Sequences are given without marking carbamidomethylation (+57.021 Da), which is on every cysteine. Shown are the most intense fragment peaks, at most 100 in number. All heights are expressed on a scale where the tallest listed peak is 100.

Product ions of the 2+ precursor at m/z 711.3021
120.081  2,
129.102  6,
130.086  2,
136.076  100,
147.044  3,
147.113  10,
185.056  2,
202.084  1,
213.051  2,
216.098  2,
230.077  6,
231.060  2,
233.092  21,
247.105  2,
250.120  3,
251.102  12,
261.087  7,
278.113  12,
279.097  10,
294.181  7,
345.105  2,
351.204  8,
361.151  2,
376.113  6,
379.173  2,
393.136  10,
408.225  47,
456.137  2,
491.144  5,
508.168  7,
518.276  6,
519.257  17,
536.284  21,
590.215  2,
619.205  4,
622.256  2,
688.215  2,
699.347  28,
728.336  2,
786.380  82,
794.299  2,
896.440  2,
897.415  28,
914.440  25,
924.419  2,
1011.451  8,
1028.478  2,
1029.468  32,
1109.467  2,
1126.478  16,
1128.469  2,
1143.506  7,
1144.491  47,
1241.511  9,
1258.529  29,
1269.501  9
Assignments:
120.08,imm(F)
129.10,y1-H2O
130.09,y1-NH3
136.08,imm(Y)
147.11,y1
251.10,a2
261.09,b2-H2O
279.10,b2
376.11,b3-NH3
393.14,b3
1029.47,y7
1126.48,y8-NH3
1143.51,y8
1241.51,y9-NH3
1258.53,y9
Proposed sequence: YDNKM(ox)HYFCK
How sure: probable
Alternative assignments: none
Theoretical neutral mass: 1420.5904 Da
Mass error: -0.5 ppm
Share of listed intensity explained: 37%
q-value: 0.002
Observed mass: 1420.590 Da
Stretches of unproven order: K4-C9

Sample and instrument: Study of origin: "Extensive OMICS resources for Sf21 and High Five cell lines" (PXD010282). Species listed for the study: Spodoptera frugiperda and Trichoplusia ni. Sample details: strain: High Five; material: cells; extract: tryptic peptides, high pH reversed-phase prefractionated; method: MaxQuant Andromeda peak list, HCD FTMS. The protease here was trypsin. The software merged each recognised isotope cluster into one peak at charge 1.